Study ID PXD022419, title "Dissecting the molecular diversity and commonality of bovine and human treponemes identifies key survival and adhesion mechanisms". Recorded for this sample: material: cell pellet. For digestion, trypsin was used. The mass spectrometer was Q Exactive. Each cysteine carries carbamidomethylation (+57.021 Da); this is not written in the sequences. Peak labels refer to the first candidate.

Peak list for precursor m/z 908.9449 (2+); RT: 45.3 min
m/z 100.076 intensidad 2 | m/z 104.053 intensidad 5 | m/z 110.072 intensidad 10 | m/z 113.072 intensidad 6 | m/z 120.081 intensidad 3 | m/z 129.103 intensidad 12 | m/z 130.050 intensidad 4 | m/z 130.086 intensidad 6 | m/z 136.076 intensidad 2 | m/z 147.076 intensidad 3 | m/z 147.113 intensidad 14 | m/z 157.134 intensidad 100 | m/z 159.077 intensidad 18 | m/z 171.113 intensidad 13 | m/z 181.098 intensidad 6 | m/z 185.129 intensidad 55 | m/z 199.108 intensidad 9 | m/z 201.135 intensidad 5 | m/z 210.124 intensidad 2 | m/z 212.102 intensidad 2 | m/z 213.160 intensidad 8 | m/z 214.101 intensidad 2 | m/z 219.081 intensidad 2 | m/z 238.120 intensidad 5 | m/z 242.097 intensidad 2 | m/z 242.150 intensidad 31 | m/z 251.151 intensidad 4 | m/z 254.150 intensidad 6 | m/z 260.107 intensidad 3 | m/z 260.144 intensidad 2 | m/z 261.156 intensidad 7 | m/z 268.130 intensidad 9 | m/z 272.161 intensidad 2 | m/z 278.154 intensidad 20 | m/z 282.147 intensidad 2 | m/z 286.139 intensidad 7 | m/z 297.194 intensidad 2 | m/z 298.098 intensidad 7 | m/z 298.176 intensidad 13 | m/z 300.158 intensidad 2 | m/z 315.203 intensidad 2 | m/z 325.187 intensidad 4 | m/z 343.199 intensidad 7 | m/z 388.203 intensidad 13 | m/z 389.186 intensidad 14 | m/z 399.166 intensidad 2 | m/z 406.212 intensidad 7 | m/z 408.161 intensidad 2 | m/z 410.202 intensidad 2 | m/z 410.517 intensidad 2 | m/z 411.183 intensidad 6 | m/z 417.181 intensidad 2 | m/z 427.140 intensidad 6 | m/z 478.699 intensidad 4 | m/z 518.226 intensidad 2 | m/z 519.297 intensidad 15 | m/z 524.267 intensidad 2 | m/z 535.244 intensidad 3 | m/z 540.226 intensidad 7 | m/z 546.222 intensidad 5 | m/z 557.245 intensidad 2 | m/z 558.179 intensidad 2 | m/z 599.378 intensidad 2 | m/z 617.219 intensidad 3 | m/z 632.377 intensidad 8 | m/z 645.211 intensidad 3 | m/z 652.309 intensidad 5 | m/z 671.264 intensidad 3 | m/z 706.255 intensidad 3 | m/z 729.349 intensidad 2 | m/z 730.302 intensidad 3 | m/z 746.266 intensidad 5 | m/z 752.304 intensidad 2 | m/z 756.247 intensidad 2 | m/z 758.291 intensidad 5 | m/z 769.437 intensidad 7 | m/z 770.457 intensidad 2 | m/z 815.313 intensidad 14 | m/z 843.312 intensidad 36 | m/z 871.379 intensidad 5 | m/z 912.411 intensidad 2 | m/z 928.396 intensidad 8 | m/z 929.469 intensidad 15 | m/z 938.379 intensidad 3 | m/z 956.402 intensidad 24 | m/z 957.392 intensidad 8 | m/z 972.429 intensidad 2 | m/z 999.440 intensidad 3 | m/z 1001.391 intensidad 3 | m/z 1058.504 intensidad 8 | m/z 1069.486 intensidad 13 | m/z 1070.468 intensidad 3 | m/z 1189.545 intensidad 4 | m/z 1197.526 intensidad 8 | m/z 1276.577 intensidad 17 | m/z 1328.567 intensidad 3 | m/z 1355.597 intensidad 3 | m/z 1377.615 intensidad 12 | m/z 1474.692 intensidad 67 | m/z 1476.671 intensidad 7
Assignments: y1 +K (147.113); y2 +M (278.154); y3 +Q (406.212); y4 +I (519.297); y5 +I (632.377); y6 +H (769.437); y7 +C (929.469); y8 +E (1058.504); y9 +M (1189.545); y10 +S (1276.577); y11 +T (1377.615); y12 +P (1474.692); b2 +AI (185.129); b3 +G (242.150); b4 +T (343.199); y1-H2O (129.103); y1-NH3 (130.086); y2-H2O (260.144); y3-H2O (388.203); y3-NH3 (389.186); b4-H2O (325.187); a2 (157.134); a4 (315.203); int GT (159.077); int IG (171.113); int TP-H2O (181.098); int TP (199.108); int SM (219.081); int HI (251.151); int IGT-H2O (254.150); int QM (260.107); int PTS-H2O (268.130); int IGT (272.161); int TPT-H2O (282.147); int PTS (286.139); int CH (298.098); int TPT (300.158); int CHI (411.183); int PTSM (417.181); int ECH (427.140); int CHII (524.267); int ECHI (540.226); int PTSME (546.222); int MECH (558.179); int PTSMEC (706.255); immonium M (104.053); immonium H (110.072)
Top hit: AIGTPTSMECHIIQMK
Confidence in the match: 0.99
Mods: only the fixed ones; Calculated mass: 1815.8681 Da; Mass error: +3.9 ppm; Matched intensity: 69%; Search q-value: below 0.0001